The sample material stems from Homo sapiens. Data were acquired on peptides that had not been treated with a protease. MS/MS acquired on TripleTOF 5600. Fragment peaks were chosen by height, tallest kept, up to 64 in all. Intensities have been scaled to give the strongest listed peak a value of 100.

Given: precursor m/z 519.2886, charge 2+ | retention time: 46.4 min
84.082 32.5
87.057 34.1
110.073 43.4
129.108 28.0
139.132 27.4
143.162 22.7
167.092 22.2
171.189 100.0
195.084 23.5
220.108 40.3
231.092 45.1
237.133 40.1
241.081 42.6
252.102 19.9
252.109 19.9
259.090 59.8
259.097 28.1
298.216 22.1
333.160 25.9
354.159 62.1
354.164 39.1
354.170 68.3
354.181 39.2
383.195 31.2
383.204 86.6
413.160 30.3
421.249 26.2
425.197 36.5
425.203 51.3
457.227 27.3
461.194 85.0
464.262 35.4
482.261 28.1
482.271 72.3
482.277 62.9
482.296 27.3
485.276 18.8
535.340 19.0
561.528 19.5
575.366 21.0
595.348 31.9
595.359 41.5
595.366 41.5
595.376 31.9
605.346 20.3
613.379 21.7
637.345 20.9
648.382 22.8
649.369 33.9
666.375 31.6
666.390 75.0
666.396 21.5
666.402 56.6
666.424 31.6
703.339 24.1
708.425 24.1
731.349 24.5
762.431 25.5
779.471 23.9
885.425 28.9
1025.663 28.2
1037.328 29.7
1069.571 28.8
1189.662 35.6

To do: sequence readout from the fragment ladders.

The precursor ion (m/z 519.2886, charge 2+) has a neutral mass of 1036.563 Da.

y ladder, starting at 19.018 for water plus a proton, read from the C-terminus:
y(n) 383.204: +364.186 = a stretch of undetermined residues
y(n) 482.271: +99.067 = V
y(n) 595.359: +113.088 = L/I
y(n) 666.396: +71.037 = A
y(n) 779.471: +113.075 = L/I
From the last y ion to the intact peptide (MH+): 258.10 = a mass that would fit E + E

That gives [258.10 Da]LALV[364.186 Da]; these steps do not settle the rest. L = Leu or Ile.

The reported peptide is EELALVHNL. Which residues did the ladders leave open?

The gap of 258.10 is EE, calculated 258.085.
The gap of 364.186 is HNL, calculated 364.186.
Peptide mass: 1036.555 Da (calculated).

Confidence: confident, 99%
What each peak is: y3 (383.204), y4 (482.271), y5 (595.359), y6 (666.396), y7 (779.471), b2 (259.090), y4-H2O (464.262), y6-NH3 (649.369), b2-H2O (241.081), b3-H2O (354.164), b4-H2O (425.203), b6-H2O (637.345), immonium H (110.073)